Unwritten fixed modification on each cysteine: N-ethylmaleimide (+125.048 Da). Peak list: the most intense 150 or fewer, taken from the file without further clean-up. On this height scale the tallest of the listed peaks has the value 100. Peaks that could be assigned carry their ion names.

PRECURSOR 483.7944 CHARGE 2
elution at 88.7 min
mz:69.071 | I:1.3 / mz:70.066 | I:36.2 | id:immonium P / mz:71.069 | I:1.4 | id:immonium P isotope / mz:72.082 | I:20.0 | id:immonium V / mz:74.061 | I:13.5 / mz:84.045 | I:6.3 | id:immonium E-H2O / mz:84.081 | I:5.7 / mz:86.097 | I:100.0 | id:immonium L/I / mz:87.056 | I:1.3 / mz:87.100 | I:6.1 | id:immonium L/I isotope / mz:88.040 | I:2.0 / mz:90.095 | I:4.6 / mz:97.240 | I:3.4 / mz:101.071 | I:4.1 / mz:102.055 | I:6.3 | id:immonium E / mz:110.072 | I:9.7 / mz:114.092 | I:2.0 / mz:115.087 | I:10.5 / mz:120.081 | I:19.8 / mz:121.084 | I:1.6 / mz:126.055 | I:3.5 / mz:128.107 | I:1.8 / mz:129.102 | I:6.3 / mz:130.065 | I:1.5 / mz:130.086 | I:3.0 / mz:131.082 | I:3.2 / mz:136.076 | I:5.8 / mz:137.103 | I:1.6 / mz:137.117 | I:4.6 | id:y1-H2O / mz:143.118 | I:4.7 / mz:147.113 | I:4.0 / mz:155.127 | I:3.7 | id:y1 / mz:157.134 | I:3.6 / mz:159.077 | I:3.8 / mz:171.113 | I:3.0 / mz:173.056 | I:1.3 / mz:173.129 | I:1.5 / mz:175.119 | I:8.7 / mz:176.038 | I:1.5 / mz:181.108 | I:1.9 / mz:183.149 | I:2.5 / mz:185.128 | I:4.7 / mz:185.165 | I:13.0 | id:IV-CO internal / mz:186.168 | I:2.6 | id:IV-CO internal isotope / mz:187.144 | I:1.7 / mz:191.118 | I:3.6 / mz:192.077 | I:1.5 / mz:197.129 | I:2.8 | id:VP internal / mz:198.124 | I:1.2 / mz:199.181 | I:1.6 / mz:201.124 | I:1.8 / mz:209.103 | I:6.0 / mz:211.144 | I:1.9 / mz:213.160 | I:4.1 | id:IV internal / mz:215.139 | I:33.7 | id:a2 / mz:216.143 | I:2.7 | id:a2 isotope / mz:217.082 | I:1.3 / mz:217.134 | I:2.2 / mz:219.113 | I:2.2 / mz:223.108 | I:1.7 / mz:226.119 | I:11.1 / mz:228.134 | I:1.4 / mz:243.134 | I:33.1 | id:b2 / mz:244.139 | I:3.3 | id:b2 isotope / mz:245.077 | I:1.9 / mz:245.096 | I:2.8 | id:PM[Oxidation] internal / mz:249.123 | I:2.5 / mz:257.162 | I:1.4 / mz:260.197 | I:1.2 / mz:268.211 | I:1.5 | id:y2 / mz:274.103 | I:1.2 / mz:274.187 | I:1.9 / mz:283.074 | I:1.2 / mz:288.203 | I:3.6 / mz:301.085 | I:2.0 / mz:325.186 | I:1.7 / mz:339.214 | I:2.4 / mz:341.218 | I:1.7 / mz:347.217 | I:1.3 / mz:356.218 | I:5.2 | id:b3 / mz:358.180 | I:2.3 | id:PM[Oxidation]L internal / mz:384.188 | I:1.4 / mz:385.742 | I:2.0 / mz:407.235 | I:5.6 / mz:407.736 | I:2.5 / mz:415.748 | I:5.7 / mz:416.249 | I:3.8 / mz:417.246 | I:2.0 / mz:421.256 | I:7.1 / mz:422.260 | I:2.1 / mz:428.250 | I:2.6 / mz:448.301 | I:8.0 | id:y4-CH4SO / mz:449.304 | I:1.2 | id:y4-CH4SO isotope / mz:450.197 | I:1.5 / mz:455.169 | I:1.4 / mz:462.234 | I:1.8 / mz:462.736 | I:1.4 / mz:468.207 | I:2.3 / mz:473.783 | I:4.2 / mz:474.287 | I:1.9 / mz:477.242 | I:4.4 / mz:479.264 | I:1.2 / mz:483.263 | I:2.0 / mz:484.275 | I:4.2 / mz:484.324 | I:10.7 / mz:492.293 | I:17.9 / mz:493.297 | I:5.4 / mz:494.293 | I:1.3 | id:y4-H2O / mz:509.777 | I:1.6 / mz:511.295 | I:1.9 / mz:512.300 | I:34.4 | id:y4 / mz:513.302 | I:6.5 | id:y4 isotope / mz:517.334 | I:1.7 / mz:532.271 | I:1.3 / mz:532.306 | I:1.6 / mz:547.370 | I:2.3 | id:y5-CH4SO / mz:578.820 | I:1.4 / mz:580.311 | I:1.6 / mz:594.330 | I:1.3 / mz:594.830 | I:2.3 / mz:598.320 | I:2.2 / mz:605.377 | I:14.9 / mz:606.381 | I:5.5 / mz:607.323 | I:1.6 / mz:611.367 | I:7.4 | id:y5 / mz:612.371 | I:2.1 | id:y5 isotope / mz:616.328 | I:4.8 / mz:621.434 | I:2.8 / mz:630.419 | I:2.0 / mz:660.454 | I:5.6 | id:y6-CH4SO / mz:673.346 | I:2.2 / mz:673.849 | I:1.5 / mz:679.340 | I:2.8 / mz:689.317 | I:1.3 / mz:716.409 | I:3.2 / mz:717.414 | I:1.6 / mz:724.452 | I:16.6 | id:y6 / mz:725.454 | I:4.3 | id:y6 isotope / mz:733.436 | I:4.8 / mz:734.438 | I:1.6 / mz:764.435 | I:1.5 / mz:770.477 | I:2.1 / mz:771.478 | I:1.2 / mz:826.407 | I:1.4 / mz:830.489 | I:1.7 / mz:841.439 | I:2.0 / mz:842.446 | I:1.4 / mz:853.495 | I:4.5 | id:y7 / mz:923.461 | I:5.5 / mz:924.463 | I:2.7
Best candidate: LEIVPM[Oxidation]LK[Label:13C(6)15N(2)] (0.98)
Formula: C38[13C]6H79N7[15N]2O12S
Monoisotopic mass: 965.5711 Da
Explained intensity: 50%
Cleavages seen: 6 of 7
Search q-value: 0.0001
Protein: tRNA (guanine(26)-N(2))-dimethyltransferase (Trm1, Q9VK89)
Taxon: Drosophila melanogaster
Observed mass: 965.574 Da

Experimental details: Sample species: Drosophila melanogaster. Conditions of this sample: strain: S2R+; material: cells; silac mix: Hakai knockdown (heavy) vs lacZ control knockdown (light), forward. Digestion protease: trypsin. Mass spectrometer Q Exactive Plus, fragmentation HCD.